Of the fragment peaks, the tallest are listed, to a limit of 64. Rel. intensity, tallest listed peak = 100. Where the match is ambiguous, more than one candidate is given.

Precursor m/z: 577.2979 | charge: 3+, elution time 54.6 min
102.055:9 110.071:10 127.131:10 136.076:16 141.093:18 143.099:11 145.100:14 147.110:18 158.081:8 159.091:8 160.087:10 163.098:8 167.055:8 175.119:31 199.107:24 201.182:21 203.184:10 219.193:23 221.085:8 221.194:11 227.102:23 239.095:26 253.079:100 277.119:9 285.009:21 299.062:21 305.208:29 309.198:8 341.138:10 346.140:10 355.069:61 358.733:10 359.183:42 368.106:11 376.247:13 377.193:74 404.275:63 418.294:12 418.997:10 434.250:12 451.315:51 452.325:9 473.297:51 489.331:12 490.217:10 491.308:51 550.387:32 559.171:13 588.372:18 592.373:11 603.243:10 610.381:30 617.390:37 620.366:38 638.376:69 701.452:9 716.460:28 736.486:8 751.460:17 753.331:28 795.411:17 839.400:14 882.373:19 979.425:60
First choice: (+304.21)-VSFLPENFDW(+15.99)R
Estimated confidence: 90%
Chemical formula: C74[13C]7H116N19[15N]O22 | Theoretical neutral mass: 1728.8778 Da | Backbone bonds with an ion: 7 of 10 | Source protein: Dipeptidyl peptidase 1 (C7M84_019188, A0A423SFG7) | Residues: 217-227 | Protein's organism: Penaeus vannamei | Precursor neutral mass: 1728.872 Da
Matched peaks:
102.055 immonium E
159.091 immonium W
175.119 y1
359.183 y2-H2O
377.193 y2
473.297 b2-H2O
490.217 y7++
491.308 b2
603.243 internal PENFD
610.381 a3
620.366 b3-H2O
638.376 b3
751.460 b4
753.331 y5
882.373 y6
979.425 y7

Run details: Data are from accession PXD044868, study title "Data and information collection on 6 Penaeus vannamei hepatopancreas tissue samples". Species sampled: Penaeus vannamei. The sample: material: hepatopancreas; treatment: white spot syndrome virus infection; time: 12 h post infection. Proteins were subjected to digestion with trypsin. The data come from Q Exactive HF.